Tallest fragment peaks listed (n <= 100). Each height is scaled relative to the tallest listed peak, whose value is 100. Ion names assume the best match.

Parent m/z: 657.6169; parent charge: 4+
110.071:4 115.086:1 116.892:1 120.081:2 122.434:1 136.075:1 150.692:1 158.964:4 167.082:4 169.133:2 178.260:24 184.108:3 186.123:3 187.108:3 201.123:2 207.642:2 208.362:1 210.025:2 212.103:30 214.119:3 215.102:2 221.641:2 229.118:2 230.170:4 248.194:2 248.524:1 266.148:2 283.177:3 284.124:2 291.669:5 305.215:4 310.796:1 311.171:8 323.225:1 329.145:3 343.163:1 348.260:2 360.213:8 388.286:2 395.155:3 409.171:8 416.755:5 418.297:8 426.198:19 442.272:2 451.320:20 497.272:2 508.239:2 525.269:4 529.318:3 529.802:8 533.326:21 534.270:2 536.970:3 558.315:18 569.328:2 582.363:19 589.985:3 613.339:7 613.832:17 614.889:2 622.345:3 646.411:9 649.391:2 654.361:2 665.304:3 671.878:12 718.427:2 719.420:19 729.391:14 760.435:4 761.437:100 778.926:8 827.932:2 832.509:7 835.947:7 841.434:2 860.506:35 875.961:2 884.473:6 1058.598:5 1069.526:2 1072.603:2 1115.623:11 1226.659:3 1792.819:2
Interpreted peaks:
y1 +K[TMTpro]	451.320
y2 +M	582.363
y3 +H	719.420
y3^2+	360.213
y4 +L	832.509
y4^2+	416.755
y6 +PE	1058.598
y6^2+	529.802
y7 +G	1115.623
y7^2+	558.315
y8^2+ +Q	622.345
y9^2+ +V	671.878
y10^2+ +D	729.391
y11^2+ +V	778.926
y12^2+ +N	835.947
y13^2+ +P	884.473
y13^3+	589.985
b1 +[TMTpro]-L	418.297
b2 +D	533.326
b3 +I	646.411
b4 +D	761.437
b5 +V	860.506
y8-NH3	1226.659
y8-H2O^2+	613.339
y8-NH3^2+	613.832
y13-NH3^2+	875.961
internal-PN-CO	184.108
internal-NV-CO	186.123
internal-DV-CO	187.108
internal-DI-CO	201.123
internal-PN	212.103
internal-NV	214.119
internal-DV	215.102
internal-DI	229.118
internal-GPE	284.124
internal-VPN	311.171
internal-NVD	329.145
internal-DVQ	343.163
internal-DVPN	426.198
internal-PNVDV	525.269
imm(H)	110.071
tag ion	305.215
Best match: [TMTpro]-LDIDVPNVDVQGPELHMK[TMTpro] (99%)
Mods: a TMTpro tag on the N-terminus and a TMTpro tag on K18
Formula: C104[13C]14H193N25[15N]4O35S
Calculated monoisotopic mass: 2626.4286 Da
Precursor error: +3.8 ppm
Bond coverage: 16 of 17
From protein: AHNAK nucleoprotein (Ahnak, E9Q616)
Residues: 858-875
Species: Mus musculus
Precursor neutral mass: 2626.438 Da
Stretches of unproven order: P13-E14

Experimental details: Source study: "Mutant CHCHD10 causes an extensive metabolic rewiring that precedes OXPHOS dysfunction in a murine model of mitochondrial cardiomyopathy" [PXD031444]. Taxonomy: Mus musculus. Conditions of this sample: material: heart. Proteins were subjected to digestion with trypsin. Measured on Orbitrap Fusion Lumos (HCD).